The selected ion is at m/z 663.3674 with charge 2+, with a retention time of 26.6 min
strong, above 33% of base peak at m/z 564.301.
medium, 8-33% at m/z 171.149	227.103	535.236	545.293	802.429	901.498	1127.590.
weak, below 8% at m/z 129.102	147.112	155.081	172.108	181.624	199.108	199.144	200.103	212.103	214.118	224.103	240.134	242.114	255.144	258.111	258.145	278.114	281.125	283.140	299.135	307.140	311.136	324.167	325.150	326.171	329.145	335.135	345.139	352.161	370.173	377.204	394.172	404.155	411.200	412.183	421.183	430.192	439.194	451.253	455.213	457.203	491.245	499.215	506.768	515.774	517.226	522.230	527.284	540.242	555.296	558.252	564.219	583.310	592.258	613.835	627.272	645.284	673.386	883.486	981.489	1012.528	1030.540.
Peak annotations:
147.112	y1 +K
377.204	y3 +TE
545.293	y5 +PA
673.386	y6 +K
802.429	y7 +E
901.498	y8 +V
451.253	y8 2+
1030.540	y9 +E
515.774	y9 2+
1127.590	y10 +P
564.301	y10 2+
613.835	y11 2+ +V
199.144	b2 +VV
129.102	y1-H2O
258.145	y2-H2O
527.284	y5-H2O
883.486	y8-H2O
1012.528	y9-H2O
506.768	y9-H2O 2+
555.296	y10-H2O 2+
171.149	a2
199.108	int PE-CO
227.103	int PE
326.171	int VPE
455.213	int PEVE
583.310	int PEVEK
Sequences that fit:
- VVPEVEKPATEK: 0.99
Mods: none
Chemical formula: C59H100N14O20
Error: -2.7 ppm
Cleavages seen: 9 of 11
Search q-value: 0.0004
Precursor neutral mass: 1324.720 Da

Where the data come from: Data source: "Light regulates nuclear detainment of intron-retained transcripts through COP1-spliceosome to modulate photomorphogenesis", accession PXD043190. organism=Arabidopsis thaliana. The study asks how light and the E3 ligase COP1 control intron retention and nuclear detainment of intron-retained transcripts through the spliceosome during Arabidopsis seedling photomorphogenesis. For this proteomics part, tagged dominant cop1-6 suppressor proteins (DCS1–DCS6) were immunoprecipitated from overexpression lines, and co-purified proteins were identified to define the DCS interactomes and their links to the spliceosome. The proteins were cleaved with trypsin. MS2 spectra: HCD, acquired on Orbitrap Fusion.